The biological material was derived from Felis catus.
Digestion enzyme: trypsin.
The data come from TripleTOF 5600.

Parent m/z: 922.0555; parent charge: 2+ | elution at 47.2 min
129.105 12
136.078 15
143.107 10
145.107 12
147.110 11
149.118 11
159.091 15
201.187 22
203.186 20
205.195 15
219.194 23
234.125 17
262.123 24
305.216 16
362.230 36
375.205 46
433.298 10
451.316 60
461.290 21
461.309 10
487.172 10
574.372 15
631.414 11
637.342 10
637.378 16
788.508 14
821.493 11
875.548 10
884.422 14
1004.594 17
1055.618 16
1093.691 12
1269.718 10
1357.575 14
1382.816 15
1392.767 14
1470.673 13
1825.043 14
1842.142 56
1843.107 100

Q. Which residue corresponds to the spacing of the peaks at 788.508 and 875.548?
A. The gap equals 87.040 and corresponds to serine (S), which has a residue mass of 87.032.

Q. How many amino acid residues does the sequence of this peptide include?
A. The peptide has 12 residues.

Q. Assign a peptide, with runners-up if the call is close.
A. (itraq8)-GVLTLSFALADK(itraq8), 99%

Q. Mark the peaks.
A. b1 (362.230), a2 (433.298), y1 (451.316), b2 (461.309), y3 (637.378), b5 (788.508), y5 (821.493), b6 (875.548), b7-H2O (1004.594), y7 (1055.618), y9 (1269.718), y10 (1382.816), precursor (1843.107)

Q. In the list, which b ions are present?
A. b1, b2, b5 and b6.

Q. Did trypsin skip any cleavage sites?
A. None present.

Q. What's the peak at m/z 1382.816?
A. Ion y10 is the peak at m/z 1382.816: the last 10 residues (LTLSFALADK), charge 1+.

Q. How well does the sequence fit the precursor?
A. The m/z should be 922.0611 in theory, so the error is -6.1 ppm.